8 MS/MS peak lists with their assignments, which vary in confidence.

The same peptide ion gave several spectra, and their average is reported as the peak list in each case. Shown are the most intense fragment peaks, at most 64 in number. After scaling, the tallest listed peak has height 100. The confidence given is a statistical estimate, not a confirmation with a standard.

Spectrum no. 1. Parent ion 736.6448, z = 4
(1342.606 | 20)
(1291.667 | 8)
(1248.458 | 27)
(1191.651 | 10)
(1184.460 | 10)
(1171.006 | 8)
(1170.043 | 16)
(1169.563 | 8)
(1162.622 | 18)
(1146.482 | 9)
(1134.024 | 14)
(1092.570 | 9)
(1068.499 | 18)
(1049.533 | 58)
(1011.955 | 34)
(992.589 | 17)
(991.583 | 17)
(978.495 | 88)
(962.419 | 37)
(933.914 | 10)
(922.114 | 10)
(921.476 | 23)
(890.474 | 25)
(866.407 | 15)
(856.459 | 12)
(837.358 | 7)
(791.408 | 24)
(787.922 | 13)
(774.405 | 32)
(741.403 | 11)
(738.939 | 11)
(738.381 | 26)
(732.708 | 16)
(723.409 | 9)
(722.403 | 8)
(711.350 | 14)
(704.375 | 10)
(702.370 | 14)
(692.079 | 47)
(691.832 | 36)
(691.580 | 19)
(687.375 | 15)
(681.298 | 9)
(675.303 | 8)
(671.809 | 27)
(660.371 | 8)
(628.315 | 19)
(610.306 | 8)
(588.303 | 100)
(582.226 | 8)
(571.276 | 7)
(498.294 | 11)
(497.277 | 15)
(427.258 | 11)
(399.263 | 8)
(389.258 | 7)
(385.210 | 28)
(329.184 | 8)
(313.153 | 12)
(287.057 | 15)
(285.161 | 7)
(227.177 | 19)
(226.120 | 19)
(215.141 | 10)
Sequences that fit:
1) NGALNAAIVGQPAYKIAELAGFSVPENTK: 90%
PTMs: none; Organism: Escherichia coli; Residues the ladder does not order: N1-A17, P25-K29
Fragment matches: 285.161 -> VGQ internal; 385.210 -> AELA internal; 427.258 -> IAEL internal; 571.276 -> y5-NH3; 588.303 -> y5; 687.375 -> y6; 774.405 -> y7; 921.476 -> y8; 978.495 -> y9; 1049.533 -> y10; 1162.622 -> y11; 1291.667 -> y12

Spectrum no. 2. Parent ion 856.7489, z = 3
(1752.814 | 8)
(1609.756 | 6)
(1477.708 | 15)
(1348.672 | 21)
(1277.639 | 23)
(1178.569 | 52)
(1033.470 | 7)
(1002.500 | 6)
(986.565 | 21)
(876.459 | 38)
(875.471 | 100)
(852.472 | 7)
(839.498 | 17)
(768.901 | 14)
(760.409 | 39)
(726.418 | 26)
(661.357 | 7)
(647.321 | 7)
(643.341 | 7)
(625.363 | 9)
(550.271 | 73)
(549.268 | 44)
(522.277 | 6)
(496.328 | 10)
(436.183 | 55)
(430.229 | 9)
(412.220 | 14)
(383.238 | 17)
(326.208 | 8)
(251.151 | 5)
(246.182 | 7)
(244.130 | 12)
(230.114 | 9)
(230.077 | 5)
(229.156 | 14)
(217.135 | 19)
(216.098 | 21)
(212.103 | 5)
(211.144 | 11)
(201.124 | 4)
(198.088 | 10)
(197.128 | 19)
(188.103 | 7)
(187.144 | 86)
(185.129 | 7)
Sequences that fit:
1) TINTLNDTGSMEAVC(+31.99)FLTELHVK: 65%
2) TINTLNDTGSM(+31.99)EAVCFLTELHVK: 25%
Organism: Escherichia coli
Fragment matches (best match): 187.144 -> a2; 197.128 -> b2-H2O; 229.156 -> y2-NH3; 246.182 -> y2; 383.238 -> y3; 412.220 -> b4-H2O; 430.229 -> b4; 496.328 -> y4; 625.363 -> y5; 726.418 -> y6; 839.498 -> y7; 986.565 -> y8

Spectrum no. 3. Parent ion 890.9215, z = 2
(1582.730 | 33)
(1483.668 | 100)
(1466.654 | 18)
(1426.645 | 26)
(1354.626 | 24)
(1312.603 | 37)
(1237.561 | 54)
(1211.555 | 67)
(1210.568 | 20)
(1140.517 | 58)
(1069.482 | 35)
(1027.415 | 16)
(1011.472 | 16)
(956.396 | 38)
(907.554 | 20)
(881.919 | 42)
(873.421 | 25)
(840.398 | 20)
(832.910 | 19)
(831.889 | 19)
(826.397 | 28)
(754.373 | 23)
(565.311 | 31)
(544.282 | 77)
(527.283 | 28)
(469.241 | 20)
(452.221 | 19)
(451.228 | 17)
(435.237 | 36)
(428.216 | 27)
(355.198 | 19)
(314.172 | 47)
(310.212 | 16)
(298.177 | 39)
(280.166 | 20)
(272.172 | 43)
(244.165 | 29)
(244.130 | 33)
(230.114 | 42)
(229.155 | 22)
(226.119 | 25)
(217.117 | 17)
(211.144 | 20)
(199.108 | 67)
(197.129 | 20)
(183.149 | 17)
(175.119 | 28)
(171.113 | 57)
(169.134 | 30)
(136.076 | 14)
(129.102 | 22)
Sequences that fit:
1) TPVGNTAAIC(+305.07)IYPR: 99%
PTMs: glutathionylation on C10; Organism: Escherichia coli; Residues the ladder does not order: C10-I11
Fragment matches: 136.076 -> imm Y; 169.134 -> PV-CO internal; 171.113 -> a2; 175.119 -> y1; 197.129 -> PV internal; 199.108 -> b2; 226.119 -> TAA-H2O internal; 244.130 -> TAA internal; 272.172 -> y2; 280.166 -> b3-H2O; 298.177 -> b3; 355.198 -> b4; 435.237 -> y3; 451.228 -> b5-H2O; 469.241 -> b5; 831.889 -> y13-NH3^2+; 840.398 -> y13^2+; 881.919 -> p-H2O^2+; 956.396 -> y5; 1069.482 -> y6; 1140.517 -> y7; 1211.555 -> y8; 1312.603 -> y9; 1426.645 -> y10; 1466.654 -> y11-NH3; 1483.668 -> y11; 1582.730 -> y12

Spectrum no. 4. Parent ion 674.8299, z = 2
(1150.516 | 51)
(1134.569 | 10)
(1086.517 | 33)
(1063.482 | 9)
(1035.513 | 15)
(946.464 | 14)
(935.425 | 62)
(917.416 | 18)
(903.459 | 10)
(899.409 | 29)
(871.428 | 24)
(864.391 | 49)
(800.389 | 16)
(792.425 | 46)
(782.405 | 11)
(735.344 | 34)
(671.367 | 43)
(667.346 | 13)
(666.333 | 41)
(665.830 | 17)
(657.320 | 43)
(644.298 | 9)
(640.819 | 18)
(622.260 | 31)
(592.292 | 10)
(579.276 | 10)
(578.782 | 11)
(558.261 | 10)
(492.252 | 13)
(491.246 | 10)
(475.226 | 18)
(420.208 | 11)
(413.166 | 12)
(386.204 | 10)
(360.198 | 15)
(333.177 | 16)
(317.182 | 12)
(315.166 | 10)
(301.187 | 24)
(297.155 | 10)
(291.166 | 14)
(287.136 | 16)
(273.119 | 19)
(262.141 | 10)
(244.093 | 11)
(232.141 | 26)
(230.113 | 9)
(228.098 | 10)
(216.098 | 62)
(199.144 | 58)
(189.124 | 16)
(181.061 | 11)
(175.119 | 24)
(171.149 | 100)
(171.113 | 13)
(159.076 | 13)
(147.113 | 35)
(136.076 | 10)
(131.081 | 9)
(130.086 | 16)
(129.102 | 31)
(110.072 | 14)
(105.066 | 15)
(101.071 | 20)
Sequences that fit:
1) VVSQAELM(+15.99)DNAR: 99%
PTMs: oxidation on M8; Organism: Escherichia coli; Residues the ladder does not order: N10-A11
Fragment matches: 101.071 -> imm Q; 171.149 -> a2; 175.119 -> y1; 199.144 -> b2; 287.136 -> SQA internal; 297.155 -> VSQ-H2O internal; 315.166 -> VSQ internal; 360.198 -> y3; 386.204 -> VSQA internal; 475.226 -> y4; 558.261 -> y5-CH4SO; 622.260 -> y5; 665.830 -> p-H2O^2+; 735.344 -> y6; 800.389 -> y7-CH4SO; 864.391 -> y7; 871.428 -> y8-CH4SO; 917.416 -> y8-H2O; 935.425 -> y8; 1063.482 -> y9; 1086.517 -> y10-CH4SO; 1150.516 -> y10

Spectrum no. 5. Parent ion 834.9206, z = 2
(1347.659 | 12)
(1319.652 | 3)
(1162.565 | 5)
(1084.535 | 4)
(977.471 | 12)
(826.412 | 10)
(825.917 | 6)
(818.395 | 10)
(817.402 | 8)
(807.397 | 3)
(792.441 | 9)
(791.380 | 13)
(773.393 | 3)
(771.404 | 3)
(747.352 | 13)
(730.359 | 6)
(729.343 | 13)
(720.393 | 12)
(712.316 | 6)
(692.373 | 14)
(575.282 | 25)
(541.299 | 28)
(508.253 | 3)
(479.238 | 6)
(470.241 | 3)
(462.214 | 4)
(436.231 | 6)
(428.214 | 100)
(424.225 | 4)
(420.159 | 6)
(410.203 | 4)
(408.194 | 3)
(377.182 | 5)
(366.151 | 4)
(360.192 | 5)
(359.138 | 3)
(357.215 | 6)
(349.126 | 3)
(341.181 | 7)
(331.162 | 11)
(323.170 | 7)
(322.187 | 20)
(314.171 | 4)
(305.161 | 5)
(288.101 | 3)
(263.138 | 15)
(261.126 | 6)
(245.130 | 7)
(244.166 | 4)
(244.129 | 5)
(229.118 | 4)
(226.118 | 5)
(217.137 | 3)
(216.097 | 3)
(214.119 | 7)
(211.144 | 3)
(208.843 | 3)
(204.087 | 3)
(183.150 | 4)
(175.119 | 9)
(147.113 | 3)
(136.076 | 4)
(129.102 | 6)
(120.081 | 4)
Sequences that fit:
1) VNYLSREDALGEFR: 99%
PTMs: none; Organism: Escherichia coli; Residues the ladder does not order: V1-N2, L4-E7, A9-L10, G11-E12
Fragment matches: 120.081 -> imm F; 136.076 -> imm Y; 175.119 -> y1; 214.119 -> b2; 305.161 -> y2-NH3; 322.187 -> y2; 377.182 -> b3; 508.253 -> y4; 692.373 -> y6; 807.397 -> y7; 825.917 -> p-H2O^2+; 826.412 -> p-NH3^2+; 977.471 -> b8; 1319.652 -> a12; 1347.659 -> b12

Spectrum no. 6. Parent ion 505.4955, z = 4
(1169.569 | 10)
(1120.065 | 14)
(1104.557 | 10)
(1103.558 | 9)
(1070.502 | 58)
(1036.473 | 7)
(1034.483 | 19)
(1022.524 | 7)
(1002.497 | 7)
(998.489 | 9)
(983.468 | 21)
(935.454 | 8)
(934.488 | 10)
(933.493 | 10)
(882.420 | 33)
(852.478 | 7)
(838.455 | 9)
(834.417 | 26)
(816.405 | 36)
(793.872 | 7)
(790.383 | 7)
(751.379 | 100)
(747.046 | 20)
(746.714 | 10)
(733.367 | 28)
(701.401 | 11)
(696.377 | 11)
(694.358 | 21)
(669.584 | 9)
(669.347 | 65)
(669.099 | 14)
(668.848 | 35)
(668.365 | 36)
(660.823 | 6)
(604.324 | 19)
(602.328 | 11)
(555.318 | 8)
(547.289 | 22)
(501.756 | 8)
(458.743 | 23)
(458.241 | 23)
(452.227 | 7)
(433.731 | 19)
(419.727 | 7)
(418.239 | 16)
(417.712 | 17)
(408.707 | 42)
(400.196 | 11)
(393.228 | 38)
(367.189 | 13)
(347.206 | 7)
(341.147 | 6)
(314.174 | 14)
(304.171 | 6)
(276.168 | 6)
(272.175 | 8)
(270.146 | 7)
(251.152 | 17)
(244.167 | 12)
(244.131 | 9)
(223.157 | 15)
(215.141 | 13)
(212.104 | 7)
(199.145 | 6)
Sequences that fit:
1) HIAAPNETVSTM(+15.99)GFEAATR: 99%
PTMs: oxidation on M12; Organism: Escherichia coli; Residues the ladder does not order: H1-I2, P5-N6, S10-M12, T18-R19
Fragment matches: 212.104 -> PN internal; 223.157 -> a2; 244.131 -> AAT internal; 251.152 -> b2; 276.168 -> y2; 341.147 -> PNE internal; 347.206 -> y3; 367.189 -> b7^2+; 393.228 -> b4; 408.707 -> b8-H2O^2+; 417.712 -> b8^2+; 418.239 -> y4; 458.241 -> b9-H2O^2+; 458.743 -> b9-H2O^2+ M+1; 501.756 -> b10-H2O^2+; 547.289 -> y5; 604.324 -> b6; 694.358 -> y6; 733.367 -> b7; 751.379 -> y7; 816.405 -> b8-H2O; 834.417 -> b8; 933.493 -> b9; 934.488 -> b9 M+1; 935.454 -> y9-CH4SO; 1103.558 -> b11-H2O; 1104.557 -> b11-H2O M+1

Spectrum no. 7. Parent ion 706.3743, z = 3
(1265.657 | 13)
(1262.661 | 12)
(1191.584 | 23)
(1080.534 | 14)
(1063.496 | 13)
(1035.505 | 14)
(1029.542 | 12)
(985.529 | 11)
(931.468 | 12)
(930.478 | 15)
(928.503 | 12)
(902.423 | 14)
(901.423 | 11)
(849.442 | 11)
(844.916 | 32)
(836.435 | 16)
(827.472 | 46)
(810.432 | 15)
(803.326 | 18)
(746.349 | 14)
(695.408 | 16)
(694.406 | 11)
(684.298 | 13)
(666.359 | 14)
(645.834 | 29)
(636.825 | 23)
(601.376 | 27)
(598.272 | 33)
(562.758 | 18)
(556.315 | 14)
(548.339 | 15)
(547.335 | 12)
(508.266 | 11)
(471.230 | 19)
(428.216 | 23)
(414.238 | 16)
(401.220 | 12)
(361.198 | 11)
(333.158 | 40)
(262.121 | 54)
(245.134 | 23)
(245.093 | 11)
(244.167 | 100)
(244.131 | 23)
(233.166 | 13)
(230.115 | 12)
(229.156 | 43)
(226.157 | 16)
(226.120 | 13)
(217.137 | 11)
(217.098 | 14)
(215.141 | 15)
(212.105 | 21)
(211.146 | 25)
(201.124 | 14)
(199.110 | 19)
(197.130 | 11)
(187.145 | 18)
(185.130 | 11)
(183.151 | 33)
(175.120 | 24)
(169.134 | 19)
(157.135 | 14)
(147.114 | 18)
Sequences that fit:
1) FNALYGDIFKVPEPFIPK + a sodium ion in place of a proton (+21.982 Da) (site open): 99%
Fragment matches: 147.114 -> y1; 226.157 -> y2-H2O; 244.167 -> y2; 245.093 -> b2-NH3; 262.121 -> b2; 333.158 -> b3; 414.238 -> y7^2+; 471.230 -> PEPF internal; 601.376 -> y5; 636.825 -> b11-H2O^2+; 645.834 -> b11^2+; 803.326 -> b7; 810.432 -> y7-NH3; 827.472 -> y7; 836.435 -> y14^2+; 928.503 -> y16^2+; 985.529 -> y17^2+; 1035.505 -> a9; 1063.496 -> b9; 1191.584 -> b10

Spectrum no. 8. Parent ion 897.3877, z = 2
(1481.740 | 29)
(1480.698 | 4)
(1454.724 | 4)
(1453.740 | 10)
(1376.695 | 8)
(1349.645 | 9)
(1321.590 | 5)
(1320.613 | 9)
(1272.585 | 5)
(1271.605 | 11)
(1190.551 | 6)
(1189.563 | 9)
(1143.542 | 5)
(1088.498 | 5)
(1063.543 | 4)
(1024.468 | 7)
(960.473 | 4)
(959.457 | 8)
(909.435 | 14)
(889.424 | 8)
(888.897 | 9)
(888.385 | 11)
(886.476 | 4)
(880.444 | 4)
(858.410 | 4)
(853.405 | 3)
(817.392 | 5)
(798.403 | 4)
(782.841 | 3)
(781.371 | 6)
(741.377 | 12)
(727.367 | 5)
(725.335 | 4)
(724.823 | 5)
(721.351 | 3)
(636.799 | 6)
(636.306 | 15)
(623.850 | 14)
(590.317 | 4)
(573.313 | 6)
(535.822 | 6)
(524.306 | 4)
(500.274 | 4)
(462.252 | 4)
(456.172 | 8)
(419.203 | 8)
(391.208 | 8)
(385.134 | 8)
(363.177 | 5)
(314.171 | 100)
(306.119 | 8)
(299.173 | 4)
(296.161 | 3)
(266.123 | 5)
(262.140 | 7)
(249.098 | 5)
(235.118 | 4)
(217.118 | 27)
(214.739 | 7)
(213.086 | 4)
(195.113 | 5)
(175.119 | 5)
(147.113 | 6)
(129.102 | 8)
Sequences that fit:
1) ETDGAMTETHMQSLDK: 99%
PTMs: none; Residues the ladder does not order: E1-D3, G4-A5, S13-L14
Fragment matches: 129.102 -> y1-H2O; 147.113 -> y1; 213.086 -> b2-H2O; 262.140 -> y2; 385.134 -> b4-H2O; 456.172 -> b5-H2O; 462.252 -> y4; 590.317 -> y5; 721.351 -> y6; 724.823 -> y13^2+; 725.335 -> y13^2+ M+1; 858.410 -> y7; 888.385 -> p-H2O^2+; 888.897 -> p-H2O^2+ M+1; 959.457 -> y8; 960.473 -> y8 M+1; 1088.498 -> y9; 1189.563 -> y10; 1190.551 -> y10 M+1; 1320.613 -> y11

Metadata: The sample was taken from Escherichia coli. Tandem mass spectra were obtained by HCD.